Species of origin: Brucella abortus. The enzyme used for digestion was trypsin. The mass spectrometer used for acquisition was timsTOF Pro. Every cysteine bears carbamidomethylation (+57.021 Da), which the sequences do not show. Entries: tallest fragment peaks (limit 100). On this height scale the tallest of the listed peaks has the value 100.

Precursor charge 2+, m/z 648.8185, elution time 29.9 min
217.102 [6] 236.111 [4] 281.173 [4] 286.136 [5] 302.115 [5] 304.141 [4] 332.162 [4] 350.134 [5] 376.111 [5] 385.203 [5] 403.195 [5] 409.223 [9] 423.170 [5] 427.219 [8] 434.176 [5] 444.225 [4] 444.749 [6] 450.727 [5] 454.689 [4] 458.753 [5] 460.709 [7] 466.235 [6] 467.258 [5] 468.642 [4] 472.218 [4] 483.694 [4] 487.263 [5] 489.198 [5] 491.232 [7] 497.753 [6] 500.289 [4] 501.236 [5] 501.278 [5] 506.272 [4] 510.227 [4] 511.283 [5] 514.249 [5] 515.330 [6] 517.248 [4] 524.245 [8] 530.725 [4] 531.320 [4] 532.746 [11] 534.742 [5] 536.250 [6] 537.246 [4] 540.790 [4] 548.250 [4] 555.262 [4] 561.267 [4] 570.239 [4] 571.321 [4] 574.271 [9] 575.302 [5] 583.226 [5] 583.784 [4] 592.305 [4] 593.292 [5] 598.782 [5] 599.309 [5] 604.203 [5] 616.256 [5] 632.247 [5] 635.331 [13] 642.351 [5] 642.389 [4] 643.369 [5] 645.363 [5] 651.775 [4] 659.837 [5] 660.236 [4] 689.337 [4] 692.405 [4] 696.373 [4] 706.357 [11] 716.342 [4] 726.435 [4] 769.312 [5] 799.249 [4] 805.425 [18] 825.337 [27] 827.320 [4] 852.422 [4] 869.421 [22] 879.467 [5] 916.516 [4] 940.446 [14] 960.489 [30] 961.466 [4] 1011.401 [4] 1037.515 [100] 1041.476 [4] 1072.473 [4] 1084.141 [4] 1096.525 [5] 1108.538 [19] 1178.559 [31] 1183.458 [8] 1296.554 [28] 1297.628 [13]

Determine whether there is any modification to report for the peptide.
Yes, the peptide has oxidation on M11.

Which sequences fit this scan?
TSAPAYAVVDM(ox)R (prob. 0.99)

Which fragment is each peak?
{"y9": 1037.515, "y11-17": 1178.559, "y7": 869.421, "y10": 1108.538, "y7-64": 805.425, "y8": 940.446, "y6": 706.357, "y4": 536.250, "internal-APAY": 403.195, "internal-PAY": 332.162, "y5-64": 571.321, "y6-17": 689.337}

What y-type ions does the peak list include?
y4, y6, y7, y8, y9 and y10.